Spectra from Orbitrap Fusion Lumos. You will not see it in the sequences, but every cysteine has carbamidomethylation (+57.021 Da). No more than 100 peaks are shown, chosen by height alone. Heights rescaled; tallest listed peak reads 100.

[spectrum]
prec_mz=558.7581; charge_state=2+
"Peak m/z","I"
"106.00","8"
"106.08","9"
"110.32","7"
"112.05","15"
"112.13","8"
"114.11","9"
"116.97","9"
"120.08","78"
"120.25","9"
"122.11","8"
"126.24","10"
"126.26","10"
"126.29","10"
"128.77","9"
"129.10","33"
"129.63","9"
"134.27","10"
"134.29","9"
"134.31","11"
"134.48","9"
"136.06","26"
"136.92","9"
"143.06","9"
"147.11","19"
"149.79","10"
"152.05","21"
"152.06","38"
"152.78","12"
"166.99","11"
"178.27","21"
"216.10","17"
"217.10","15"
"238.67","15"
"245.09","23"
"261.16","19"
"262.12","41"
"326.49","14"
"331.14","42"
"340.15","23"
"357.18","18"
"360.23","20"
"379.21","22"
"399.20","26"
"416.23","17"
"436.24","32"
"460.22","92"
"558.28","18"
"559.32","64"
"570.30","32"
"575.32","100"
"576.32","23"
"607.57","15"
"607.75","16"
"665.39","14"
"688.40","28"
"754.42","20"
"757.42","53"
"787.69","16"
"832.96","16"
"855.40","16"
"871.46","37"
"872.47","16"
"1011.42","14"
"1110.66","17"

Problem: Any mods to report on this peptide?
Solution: Yes. Modification list: phosphorylation on S3.

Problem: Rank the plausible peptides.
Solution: FNS(ph)ISQVNK, very strong, 99%

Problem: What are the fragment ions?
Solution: 120.08 = Imm-F, 129.10 = y(1)-18, 147.11 = y(1), 216.10 = int. SQ, 245.09 = b(2)-17, 261.16 = y(2), 262.12 = b(2), 331.14 = b(3)-98, 360.23 = y(3), 379.21 = y(7)-98^2, 436.24 = y(8)-98^2, 575.32 = y(5), 576.32 = y(5) M+1, 688.40 = y(6), 757.42 = y(7)-98, 855.40 = y(7), 871.46 = y(8)-98, 872.47 = y(8)-98 M+1

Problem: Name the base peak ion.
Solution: That peak, m/z 575.32, is y(5): the last 5 residues (SQVNK), charge 1+.

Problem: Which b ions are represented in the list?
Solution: b2.

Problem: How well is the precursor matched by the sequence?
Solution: Taking 558.7579 as the calculated m/z, the error equals +0.4 ppm.